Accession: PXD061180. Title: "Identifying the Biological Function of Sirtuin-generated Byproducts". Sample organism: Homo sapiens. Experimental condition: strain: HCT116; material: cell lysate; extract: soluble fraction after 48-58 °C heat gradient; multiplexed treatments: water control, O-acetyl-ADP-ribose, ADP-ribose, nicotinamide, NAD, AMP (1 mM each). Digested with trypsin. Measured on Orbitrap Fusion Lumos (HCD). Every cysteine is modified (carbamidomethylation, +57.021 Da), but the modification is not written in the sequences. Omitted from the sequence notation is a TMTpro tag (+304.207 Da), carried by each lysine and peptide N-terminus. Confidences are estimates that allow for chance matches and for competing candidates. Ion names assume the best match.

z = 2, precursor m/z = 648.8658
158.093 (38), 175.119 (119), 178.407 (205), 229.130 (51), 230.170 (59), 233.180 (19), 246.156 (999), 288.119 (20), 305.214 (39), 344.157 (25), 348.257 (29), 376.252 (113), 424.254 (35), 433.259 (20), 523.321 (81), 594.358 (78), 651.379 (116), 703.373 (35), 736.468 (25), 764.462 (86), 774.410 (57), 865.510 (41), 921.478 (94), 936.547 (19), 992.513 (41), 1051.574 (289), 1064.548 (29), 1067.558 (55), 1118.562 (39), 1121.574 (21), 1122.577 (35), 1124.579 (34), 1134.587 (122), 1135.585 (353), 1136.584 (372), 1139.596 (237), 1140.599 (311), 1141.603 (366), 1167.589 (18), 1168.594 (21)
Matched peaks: 158.093: y_1-NH3; 175.119: y_1; 229.130: y_2-NH3; 246.156: y_2; 288.119: int(TAD); 305.214: cleaved tag; 344.157: y_3-NH3; 348.257: a_1; 376.252: b_1; 523.321: b_2; 594.358: b_3; 651.379: b_4; 703.373: y_7; 736.468: a_5; 764.462: b_5; 774.410: y_8; 865.510: b_6; 921.478: y_9; 936.547: b_7; 1051.574: b_8
Rank 1: AFAGLTADAR
Match confidence: 99%
Competing matches: n/a
Modified residues: only the fixed ones; Error: +0.9 ppm; Intensity explained: 50%; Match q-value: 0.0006; Stretches of unproven order: none